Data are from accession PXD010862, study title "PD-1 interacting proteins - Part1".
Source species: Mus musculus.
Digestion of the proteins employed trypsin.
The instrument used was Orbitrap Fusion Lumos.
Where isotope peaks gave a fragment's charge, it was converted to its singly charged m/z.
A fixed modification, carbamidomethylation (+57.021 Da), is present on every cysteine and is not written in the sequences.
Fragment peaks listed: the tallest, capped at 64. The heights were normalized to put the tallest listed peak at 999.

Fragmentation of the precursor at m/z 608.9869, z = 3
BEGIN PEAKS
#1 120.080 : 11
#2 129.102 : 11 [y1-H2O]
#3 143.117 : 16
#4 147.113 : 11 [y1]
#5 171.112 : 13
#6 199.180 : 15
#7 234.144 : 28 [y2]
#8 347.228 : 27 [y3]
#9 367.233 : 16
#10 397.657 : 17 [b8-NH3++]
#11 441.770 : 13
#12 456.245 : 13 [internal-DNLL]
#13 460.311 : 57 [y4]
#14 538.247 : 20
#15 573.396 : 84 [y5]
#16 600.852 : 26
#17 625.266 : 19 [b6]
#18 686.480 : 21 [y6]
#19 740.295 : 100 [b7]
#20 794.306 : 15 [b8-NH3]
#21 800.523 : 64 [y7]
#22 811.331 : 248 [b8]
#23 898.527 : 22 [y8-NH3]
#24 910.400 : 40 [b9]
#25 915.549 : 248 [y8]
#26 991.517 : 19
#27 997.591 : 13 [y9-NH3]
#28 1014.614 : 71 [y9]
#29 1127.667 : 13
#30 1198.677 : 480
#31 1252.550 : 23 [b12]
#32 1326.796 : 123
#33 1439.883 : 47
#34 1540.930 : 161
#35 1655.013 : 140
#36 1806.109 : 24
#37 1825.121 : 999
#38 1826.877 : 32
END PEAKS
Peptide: SNHSAQDAVDNLLLLSK
Confidence: 99%
Could also be: -
Formula: C77H129N23O28; Calculated mass: 1823.9377 Da; Share of listed intensity explained: 34%; Backbone bonds with an ion: 11 of 16; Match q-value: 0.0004; Protein's organism: Mus musculus; Order not shown by the fragments: S1-Q6